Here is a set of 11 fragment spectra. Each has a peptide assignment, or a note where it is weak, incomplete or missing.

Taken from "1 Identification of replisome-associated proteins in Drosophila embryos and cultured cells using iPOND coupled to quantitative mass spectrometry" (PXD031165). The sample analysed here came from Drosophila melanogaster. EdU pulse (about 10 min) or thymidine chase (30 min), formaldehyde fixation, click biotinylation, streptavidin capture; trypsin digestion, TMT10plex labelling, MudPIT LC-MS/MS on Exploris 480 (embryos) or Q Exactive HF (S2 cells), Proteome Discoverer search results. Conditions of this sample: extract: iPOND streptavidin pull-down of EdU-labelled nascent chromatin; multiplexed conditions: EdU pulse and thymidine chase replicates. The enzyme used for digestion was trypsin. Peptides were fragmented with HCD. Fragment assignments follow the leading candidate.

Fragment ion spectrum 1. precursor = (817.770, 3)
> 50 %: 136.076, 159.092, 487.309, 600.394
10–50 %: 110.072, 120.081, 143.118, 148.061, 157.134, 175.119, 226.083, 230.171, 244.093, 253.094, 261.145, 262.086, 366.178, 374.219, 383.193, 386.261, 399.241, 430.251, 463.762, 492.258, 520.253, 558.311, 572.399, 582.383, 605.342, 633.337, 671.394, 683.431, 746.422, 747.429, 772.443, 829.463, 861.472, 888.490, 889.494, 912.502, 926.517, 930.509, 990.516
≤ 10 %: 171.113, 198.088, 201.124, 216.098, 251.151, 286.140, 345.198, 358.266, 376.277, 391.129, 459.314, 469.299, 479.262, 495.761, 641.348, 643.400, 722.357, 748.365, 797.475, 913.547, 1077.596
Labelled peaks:
600.394: b4
487.309: b3
747.429: b5
633.337: int PGIDHL
110.072: immonium H
520.253: int PGIDH
230.171: cleaved tag
383.193: int GLDP
366.178: int IDH
148.061: y1
572.399: a4
386.261: b2
683.431: b5-CH4SO
990.516: b7
861.472: b6
582.383: b4-H2O
261.145: y2
926.517: b7-CH4SO
797.475: b6-CH4SO
358.266: a2
1077.596: y10
479.262: int IDHL
469.299: b3-H2O
459.314: a3
391.129: int M(ox)NE
286.140: int EVG
Candidate sequences: {"(tmt)-GVTIM(ox)NEVGLDPGIDHLLALE": "90%"}

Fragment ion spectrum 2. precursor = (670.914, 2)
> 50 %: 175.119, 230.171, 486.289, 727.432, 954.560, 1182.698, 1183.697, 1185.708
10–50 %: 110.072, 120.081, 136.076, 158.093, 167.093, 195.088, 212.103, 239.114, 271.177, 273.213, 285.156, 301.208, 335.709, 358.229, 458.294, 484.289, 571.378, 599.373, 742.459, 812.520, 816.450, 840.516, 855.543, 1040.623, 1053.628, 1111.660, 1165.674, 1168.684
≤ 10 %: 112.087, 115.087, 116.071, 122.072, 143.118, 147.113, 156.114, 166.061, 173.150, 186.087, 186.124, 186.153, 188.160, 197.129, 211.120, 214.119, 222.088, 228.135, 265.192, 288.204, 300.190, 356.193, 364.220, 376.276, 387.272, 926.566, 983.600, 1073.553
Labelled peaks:
175.119: y1
230.171: cleaved tag
727.432: b6
954.560: b8
486.289: b3
1040.623: y10
599.373: b4
840.516: b7
273.213: a1
742.459: y7
301.208: b1
358.229: b2
158.093: y1-NH3
855.543: y8
1053.628: b9
458.294: a3
271.177: y2-NH3
571.378: a4
484.289: y4-NH3
812.520: a7
285.156: int GLN
926.566: a8
112.087: immonium R-NH3
288.204: y2
214.119: int NV
228.135: int LN
186.124: int NV-CO
983.600: y9
186.087: int GQ
387.272: y3
356.193: int AGLN
Candidate sequences: {"(tmt)-AGQIAGLNVLR": "99%"}

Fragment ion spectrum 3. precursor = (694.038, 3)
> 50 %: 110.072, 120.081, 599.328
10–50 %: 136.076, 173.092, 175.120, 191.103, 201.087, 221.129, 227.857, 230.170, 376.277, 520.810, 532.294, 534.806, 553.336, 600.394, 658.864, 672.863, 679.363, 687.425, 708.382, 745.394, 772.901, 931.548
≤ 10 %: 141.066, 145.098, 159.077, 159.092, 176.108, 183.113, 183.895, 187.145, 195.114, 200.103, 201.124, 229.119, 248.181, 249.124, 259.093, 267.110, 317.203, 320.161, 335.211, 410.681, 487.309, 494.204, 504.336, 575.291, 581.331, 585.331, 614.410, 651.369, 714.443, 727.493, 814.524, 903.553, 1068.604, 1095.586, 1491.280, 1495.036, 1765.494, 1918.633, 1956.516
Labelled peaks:
120.081: immonium F
599.328: b9^2+
110.072: immonium H
931.548: b7
672.863: b10^2+
708.382: b11^2+
534.806: b8^2+
772.901: b12^2+
230.170: cleaved tag
600.394: b4
191.103: y2
687.425: b5
173.092: y2-H2O
201.087: int AE
221.129: int FT-CO
249.124: int FT
487.309: b3
903.553: a7
267.110: int HE
320.161: y3-H2O
183.113: int IS-H2O
229.119: int EV
201.124: int IS
1068.604: b8
317.203: b1
Candidate sequences: {"(tmt)-SLGISPFHEFAEVVFTA": "99%"}

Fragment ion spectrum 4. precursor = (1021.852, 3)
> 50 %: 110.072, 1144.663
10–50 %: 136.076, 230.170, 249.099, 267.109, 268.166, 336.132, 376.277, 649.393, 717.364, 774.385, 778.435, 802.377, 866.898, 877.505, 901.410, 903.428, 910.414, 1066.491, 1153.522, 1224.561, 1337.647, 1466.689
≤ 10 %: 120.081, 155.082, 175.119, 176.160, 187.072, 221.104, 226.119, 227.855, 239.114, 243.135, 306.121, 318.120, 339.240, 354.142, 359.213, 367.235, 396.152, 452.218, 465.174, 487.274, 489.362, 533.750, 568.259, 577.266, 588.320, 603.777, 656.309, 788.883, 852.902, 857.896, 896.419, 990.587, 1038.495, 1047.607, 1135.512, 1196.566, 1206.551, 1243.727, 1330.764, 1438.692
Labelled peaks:
110.072: immonium H
1144.663: y8
903.428: b6
1466.689: b11
1224.561: b9
230.170: cleaved tag
136.076: immonium Y
267.109: int EH
376.277: y1
1337.647: b10
778.435: y4
649.393: y3
901.410: b14-H2O^2+
717.364: b4
1066.491: b7
802.377: b12^2+
877.505: y5
1153.522: b8
866.898: b13^2+
336.132: int HES-H2O
249.099: int EH-H2O
268.166: int PGI
774.385: b5
910.414: b14^2+
489.362: y2
155.082: int PG
1135.512: b8-H2O
1206.551: b9-H2O
239.114: int EH-CO
1330.764: y10
487.274: b2
1047.607: y7
588.320: b3
359.213: b1
1196.566: a9
354.142: int HES
396.152: int EHE
187.072: int EG
243.135: int LE
990.587: y6
1438.692: a11
656.309: int PGIVEC(cam)
857.896: b13-H2O^2+
367.235: int VPGI
1038.495: a7
1243.727: y9
Candidate sequences: {"(tmt)-EQTEGEYSALEHESVPGIVEC(cam)LK(tmt) via the M+1 peak": "99%"}

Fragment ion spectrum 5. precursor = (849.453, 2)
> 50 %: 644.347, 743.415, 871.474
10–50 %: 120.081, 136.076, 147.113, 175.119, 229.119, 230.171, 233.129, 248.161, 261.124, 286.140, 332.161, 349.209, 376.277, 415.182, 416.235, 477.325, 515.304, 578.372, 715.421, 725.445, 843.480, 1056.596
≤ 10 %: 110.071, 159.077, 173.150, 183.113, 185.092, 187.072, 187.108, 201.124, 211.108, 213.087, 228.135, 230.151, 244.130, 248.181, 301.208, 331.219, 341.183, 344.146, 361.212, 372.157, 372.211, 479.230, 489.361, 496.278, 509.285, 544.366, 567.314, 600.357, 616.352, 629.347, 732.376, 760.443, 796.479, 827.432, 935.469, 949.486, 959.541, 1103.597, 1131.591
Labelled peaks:
230.171: cleaved tag
136.076: immonium Y
1056.596: y7
376.277: y1
120.081: immonium F
286.140: b3
578.372: y3
725.445: y4
415.182: b4
477.325: y2
187.072: b2
796.479: y5
159.077: a2
959.541: y6
Candidate sequences: {"ADVEVQPYAFTTK(tmt)": "99%"}

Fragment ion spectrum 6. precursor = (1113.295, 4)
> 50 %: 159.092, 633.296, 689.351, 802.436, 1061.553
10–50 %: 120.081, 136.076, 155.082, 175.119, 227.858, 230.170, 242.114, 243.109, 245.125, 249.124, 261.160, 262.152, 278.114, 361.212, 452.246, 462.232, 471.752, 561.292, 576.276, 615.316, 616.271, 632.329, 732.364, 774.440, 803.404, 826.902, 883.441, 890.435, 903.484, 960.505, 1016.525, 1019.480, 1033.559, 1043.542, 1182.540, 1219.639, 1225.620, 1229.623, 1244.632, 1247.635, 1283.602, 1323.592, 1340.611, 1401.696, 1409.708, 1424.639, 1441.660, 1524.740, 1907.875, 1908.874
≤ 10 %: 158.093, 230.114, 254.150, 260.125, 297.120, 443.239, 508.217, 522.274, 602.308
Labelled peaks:
136.076: immonium Y
803.404: b6
175.119: y1
826.902: y13^2+
1409.708: y24^2+
1016.525: b8
230.170: cleaved tag
1244.632: b10
1225.620: y20^2+
158.093: y1-NH3
Candidate sequences: {"(tmt)-NVSTGDVNVEMNAAPGVDLTQLLNN(deam)MRSQYEQLAEQNR via the M+1 peak": "30%", "(tmt)-NVSTGDVNVEMNAAPGVDLTQLLN(deam)NMRSQYEQLAEQNR via the M+1 peak": "10%", "(tmt)-NVSTGDVNVEMNAAPGVDLTQLLNNMRSQYEQLAEQN(deam)R via the M+1 peak": "10%", "other": "50%"}

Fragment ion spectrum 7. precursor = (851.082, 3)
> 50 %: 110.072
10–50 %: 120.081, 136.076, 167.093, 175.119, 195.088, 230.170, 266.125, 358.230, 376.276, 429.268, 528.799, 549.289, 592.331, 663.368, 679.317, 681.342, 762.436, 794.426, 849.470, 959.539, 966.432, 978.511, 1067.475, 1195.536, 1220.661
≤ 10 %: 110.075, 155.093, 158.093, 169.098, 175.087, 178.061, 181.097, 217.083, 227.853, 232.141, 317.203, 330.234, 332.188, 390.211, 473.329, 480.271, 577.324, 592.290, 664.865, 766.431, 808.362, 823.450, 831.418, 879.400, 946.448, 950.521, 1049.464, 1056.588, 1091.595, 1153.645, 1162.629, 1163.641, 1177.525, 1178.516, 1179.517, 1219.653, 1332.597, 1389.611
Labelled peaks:
110.072: immonium H
230.170: cleaved tag
663.368: b4
136.076: immonium Y
1067.475: y10
762.436: b5
978.511: b7
1195.536: y11
592.331: b3
966.432: y9
175.119: y1
266.125: int HQ
429.268: b2
679.317: y6
167.093: int GH-CO
195.088: int GH
849.470: b6
358.230: b1
217.083: int SE
390.211: y4
1091.595: b8
1389.611: y13
1219.653: b10
1179.517: y11-NH3 iso1
950.521: a7
1178.516: y11-NH3
158.093: y1-NH3
1332.597: y12
232.141: y2
1163.641: b9 iso1
1162.629: b9
808.362: y7
879.400: y8
1177.525: y11-H2O
1049.464: y10-H2O
330.234: a1
592.290: y5
Candidate sequences: {"(tmt)-QAYAVSELAGHQTSAESW(ox)GTGR": "90%"}

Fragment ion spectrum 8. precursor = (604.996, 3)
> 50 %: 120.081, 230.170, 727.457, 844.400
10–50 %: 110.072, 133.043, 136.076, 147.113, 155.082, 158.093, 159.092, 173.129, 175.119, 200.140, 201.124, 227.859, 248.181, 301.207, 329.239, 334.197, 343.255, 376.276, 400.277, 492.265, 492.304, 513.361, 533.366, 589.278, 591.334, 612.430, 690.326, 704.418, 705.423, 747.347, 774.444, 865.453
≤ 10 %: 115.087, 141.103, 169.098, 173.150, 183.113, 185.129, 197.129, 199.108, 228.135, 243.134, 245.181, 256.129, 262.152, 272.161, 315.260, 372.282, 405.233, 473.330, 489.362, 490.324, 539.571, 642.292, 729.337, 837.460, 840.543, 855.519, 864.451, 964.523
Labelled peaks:
727.457: b5
230.170: cleaved tag
844.400: y8
513.361: b3
400.277: b2
747.347: y7
175.119: y1
612.430: b4
301.207: b1
589.278: y5
690.326: y6
158.093: y1-NH3
372.282: a2
256.129: int PGT
729.337: y7-H2O
840.543: b6
Candidate sequences: {"(tmt)-AVLVDLEPGTMD(-h2o)SVR": "75%", "(tmt)-AVLVDLEPGTMDS(-h2o)VR": "10%", "other": "15%"}
Too few site-determining ions to place the modification firmly.

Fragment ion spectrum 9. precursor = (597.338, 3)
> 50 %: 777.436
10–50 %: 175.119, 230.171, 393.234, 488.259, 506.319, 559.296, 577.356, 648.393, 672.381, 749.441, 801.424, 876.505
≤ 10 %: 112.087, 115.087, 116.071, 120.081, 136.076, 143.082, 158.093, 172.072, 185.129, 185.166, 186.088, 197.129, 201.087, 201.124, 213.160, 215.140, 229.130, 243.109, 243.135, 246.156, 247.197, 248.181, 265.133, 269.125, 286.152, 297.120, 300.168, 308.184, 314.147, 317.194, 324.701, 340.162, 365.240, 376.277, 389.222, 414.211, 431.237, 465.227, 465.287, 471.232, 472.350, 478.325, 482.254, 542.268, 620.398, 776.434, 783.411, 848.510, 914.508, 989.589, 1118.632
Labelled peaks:
777.436: b5
876.505: b6
648.393: b4
559.296: y6
488.259: y5
577.356: b3
672.381: y7
801.424: y8
175.119: y1
506.319: b2
749.441: a5
393.234: b1
230.171: cleaved tag
243.109: int AGN
243.135: int LE
914.508: y9
215.140: int LE-CO
314.147: int AGNA
158.093: y1-NH3
989.589: b7
229.130: y2-NH3
1118.632: b8
431.237: y4
172.072: int GN
848.510: a6
246.156: y2
783.411: y8-H2O
365.240: a1
300.168: y3-NH3
414.211: y4-NH3
317.194: y3
185.166: int VL-CO
620.398: a4
201.087: int AE
115.087: int AA-CO
185.129: int LA
478.325: a2
143.082: int AA
136.076: immonium Y
542.268: y6-NH3
471.232: y5-NH3
112.087: immonium R-NH3
213.160: int VL
186.088: int NA
Candidate sequences: {"(tmt)-YLAAEVLELAGNAAR": "99%"}

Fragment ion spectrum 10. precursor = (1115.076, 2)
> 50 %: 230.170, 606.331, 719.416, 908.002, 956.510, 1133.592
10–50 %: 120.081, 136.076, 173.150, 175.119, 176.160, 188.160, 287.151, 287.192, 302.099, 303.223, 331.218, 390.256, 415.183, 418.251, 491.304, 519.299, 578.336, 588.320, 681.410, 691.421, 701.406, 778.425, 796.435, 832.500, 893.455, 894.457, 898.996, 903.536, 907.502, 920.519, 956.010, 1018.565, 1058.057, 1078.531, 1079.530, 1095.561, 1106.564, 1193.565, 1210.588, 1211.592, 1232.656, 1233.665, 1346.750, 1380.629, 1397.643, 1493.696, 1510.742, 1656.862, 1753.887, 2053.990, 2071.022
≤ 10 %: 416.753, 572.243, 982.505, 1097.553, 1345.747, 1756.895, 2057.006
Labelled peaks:
230.170: cleaved tag
606.331: b4
956.510: b15^2+ iso1
719.416: b5
1133.592: b9
331.218: b1
832.500: b6
519.299: b3
120.081: immonium F
418.251: b2
691.421: a5
303.223: a1
1095.561: y9
1079.530: y9-NH3 iso1
1018.565: b8
578.336: a4
1078.531: y9-NH3
1233.665: b10 iso1
1211.592: y10 iso1
491.304: a3
588.320: b4-H2O
701.406: b5-H2O
1232.656: b10
956.010: b15^2+
1193.565: y10-NH3
1210.588: y10
302.099: int ADD
1346.750: b11 iso1
903.536: b7
390.256: a2
415.183: int IADD
572.243: y5-NH3
1345.747: b11
Candidate sequences: {"(tmt)-TSTSIIADDVLFFRDANN via the M+1 peak": "98%"}

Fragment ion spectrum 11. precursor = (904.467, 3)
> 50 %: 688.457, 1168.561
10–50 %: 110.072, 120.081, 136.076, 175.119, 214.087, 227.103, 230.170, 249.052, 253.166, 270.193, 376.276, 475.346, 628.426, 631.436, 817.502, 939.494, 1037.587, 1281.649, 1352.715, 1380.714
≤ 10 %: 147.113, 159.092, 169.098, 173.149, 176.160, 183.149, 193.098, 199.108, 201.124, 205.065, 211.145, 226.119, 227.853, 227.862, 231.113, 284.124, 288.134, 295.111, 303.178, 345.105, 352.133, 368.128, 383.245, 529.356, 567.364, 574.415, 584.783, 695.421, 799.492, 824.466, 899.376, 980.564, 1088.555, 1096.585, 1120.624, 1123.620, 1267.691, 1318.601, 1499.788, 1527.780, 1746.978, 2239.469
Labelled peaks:
1168.561: b11
688.457: y5
376.276: y1
230.170: cleaved tag
475.346: y2
817.502: y6
136.076: immonium Y
120.081: immonium F
1380.714: b13
939.494: b8
1352.715: a13
1037.587: y8
1281.649: b12
631.436: y4
253.166: b2-NH3
175.119: b3-H2O^2+
270.193: b2
1120.624: y9-CH4SO
352.133: int FM(ox)G
1499.788: a14
567.364: b5
205.065: int M(ox)G
1267.691: y10-CH4SO
295.111: int FM(ox)
584.783: b11^2+
824.466: b7
345.105: int DGGD
799.492: y6-H2O
980.564: y7
1527.780: b14
695.421: b6
199.108: int PT
574.415: y3
368.128: int M(ox)GY
201.124: int TV
Candidate sequences: {"IRPTVQEDGGDIVFM(ox)GYEGGVVK(tmt)": "99%"}